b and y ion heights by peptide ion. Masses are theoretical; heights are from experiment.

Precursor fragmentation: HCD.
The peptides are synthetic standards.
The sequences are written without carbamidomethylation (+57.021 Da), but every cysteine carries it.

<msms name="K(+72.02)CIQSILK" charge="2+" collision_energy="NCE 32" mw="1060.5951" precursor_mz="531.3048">
<mz_array>147.113 260.197 301.652 361.154 373.281 460.313 588.372 602.297 689.329 701.456 802.413 861.486 915.497</mz_array>
<intensity_array>100 49 3 2 3 31 40 5 2 47 2 1 3</intensity_array>
<ion>"y1" "y2" "b4++" "b2" "y3" "y4" "y5" "b4" "b5" "y6" "b6" "y7" "b7"</ion>
</msms>

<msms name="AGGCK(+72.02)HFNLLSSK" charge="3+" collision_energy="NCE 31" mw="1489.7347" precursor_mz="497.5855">
<mz_array>129.066 147.113 186.087 234.145 321.177 434.261 473.261 547.345 573.319 653.335 661.388 681.845 710.356 808.456 945.515 1145.631 1170.572</mz_array>
<intensity_array>100 94 21 82 64 26 30 32 14 4 25 40 76 69 38 5 1</intensity_array>
<ion>"b2" "y1" "b3" "y2" "y3" "y4" "y8++" "y5" "y9++" "y10++" "y6" "y11++" "y12++" "y7" "y8" "y9" "b10"</ion>
</msms>

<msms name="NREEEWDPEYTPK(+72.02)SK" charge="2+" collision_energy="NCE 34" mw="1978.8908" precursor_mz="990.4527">
<mz_array>147.113 234.145 271.151 434.261 480.196 529.237 531.314 632.361 658.279 795.425 844.358 959.385 1021.520 1136.547 1185.481 1322.626 1348.544 1449.592 1746.761</mz_array>
<intensity_array>6 10 3 7 1 4 69 14 8 4 8 100 32 3 18 2 10 19 3</intensity_array>
<ion>"y1" "y2" "b2" "y3" "b7++" "b4" "y4" "y5" "b5" "y6" "b6" "b7" "y8" "y9" "b9" "y10" "b10" "b11" "b13"</ion>
</msms>

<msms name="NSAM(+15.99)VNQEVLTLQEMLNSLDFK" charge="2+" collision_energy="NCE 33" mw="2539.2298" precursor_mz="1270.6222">
<mz_array>147.113 202.082 273.119 294.181 409.208 420.155 519.223 522.292 609.324 633.266 723.367 836.451 890.367 967.492 989.436 1096.534 1224.593 1337.677 1438.725 1551.809 1650.877 1907.978</mz_array>
<intensity_array>37 46 77 67 40 100 22 17 40 12 70 52 12 31 9 27 23 40 59 43 16 10</intensity_array>
<ion>"y1" "b2" "b3" "y2" "y3" "b4" "b5" "y4" "y5" "b6" "y6" "y7" "b8" "y8" "b9" "y9" "y10" "y11" "y12" "y13" "y14" "y16"</ion>
</msms>

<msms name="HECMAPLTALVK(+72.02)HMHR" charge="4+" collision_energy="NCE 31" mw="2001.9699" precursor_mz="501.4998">
<mz_array>175.119 267.109 290.642 312.178 355.199 390.700 440.235 443.218 458.927 496.777 520.927 532.295 580.277 582.819 622.644 639.361 687.887 780.393 879.462 992.546 1164.631 1277.715</mz_array>
<intensity_array>100 11 1 21 3 4 26 16 20 10 9 26 24 60 2 19 36 14 14 16 2 2</intensity_array>
<ion>"y1" "b2" "y4++" "y2" "y8+++" "y5++" "y6++" "y3" "y11+++" "y7++" "b13+++" "y8++" "y4" "y9++" "y15+++" "y10++" "y11++" "y5" "y6" "y7" "y9" "y10"</ion>
</msms>

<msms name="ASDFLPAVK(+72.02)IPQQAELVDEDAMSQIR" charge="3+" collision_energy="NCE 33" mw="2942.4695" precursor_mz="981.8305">
<mz_array>159.076 175.119 274.103 288.203 416.262 421.172 503.294 534.256 634.334 705.371 820.398 915.439 949.441 1064.468 1163.536 1276.620 1405.663 1476.700 1604.758 1829.870</mz_array>
<intensity_array>13 80 43 23 14 25 34 29 19 43 18 24 36 100 62 30 24 25 13 39</intensity_array>
<ion>"b2" "y1" "b3" "y2" "y3" "b4" "y4" "b5" "y5" "y6" "y7" "y16++" "y8" "y9" "y10" "y11" "y12" "y13" "y14" "y16"</ion>
</msms>

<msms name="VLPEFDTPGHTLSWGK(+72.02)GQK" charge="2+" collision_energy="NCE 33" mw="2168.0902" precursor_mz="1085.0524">
<mz_array>147.113 213.160 332.193 589.330 684.357 775.410 862.442 975.526 978.976 1076.573 1213.632 1367.707</mz_array>
<intensity_array>19 20 57 50 21 37 37 20 42 34 17 100</intensity_array>
<ion>"y1" "b2" "y3" "y5" "y12++" "y6" "y7" "y8" "y17++" "y9" "y10" "y12"</ion>
</msms>

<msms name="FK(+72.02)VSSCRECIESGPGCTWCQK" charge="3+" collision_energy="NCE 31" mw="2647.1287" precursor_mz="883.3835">
<mz_array>147.113 275.171 348.192 447.260 470.194 533.753 534.292 547.231 778.348 855.385 882.360 1187.490 1612.709</mz_array>
<intensity_array>22 6 100 27 3 1 5 1 1 2 2 3 1</intensity_array>
<ion>"y1" "y2" "b2" "b3" "y7++" "b8++" "b4" "y9++" "b12++" "b14++" "y6" "b19++" "b13"</ion>
</msms>

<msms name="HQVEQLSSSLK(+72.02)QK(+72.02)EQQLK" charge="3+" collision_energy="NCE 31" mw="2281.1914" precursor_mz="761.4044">
<mz_array>147.113 247.622 258.661 260.197 266.125 311.651 365.193 368.193 388.255 411.709 455.225 487.269 494.236 516.314 555.283 587.327 622.294 645.357 655.341 687.385 719.370 735.378 819.428 822.410 845.473 959.510 973.531 996.474 1068.550 1109.559 1173.647 1460.796 1547.828 1766.892</mz_array>
<intensity_array>100 3 1 19 74 2 12 22 2 25 1 13 14 15 42 23 33 25 3 5 13 30 12 10 37 4 52 5 3 15 30 1 1 1</intensity_array>
<ion>"y1" "b4++" "y4++" "y2" "b2" "b5++" "b3" "b6++" "y3" "b7++" "b8++" "y7++" "b4" "y4" "b10++" "y8++" "b5" "y5" "b11++" "y10++" "b12++" "b6" "b13++" "b7" "y6" "y15++" "y7" "b9" "b17++" "b10" "y8" "y11" "y12" "b14"</ion>
</msms>

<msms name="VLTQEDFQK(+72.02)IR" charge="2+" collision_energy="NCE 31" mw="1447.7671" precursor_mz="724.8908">
<mz_array>175.119 213.160 288.203 314.207 382.227 442.266 488.319 568.291 571.309 581.293 616.378 618.815 686.336 763.446 833.404 878.473 1007.516 1135.574 1161.579 1236.622 1274.663 1349.706</mz_array>
<intensity_array>75 64 35 23 6 9 34 6 3 1 28 5 5 41 1 60 100 42 1 66 1 5</intensity_array>
<ion>"y1" "b2" "y2" "b3" "y5++" "b4" "y3" "y8++" "b5" "b9++" "y4" "y9++" "b6" "y5" "b7" "y6" "y7" "y8" "b9" "y9" "b10" "y10"</ion>
</msms>

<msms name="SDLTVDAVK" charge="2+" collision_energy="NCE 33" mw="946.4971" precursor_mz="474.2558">
<mz_array>147.113 203.066 246.181 316.150 317.218 373.226 417.198 432.245 531.314 632.361 745.445 860.472</mz_array>
<intensity_array>39 48 24 26 29 2 2 34 55 100 49 8</intensity_array>
<ion>"y1" "b2" "y2" "b3" "y3" "y7++" "b4" "y4" "y5" "y6" "y7" "y8"</ion>
</msms>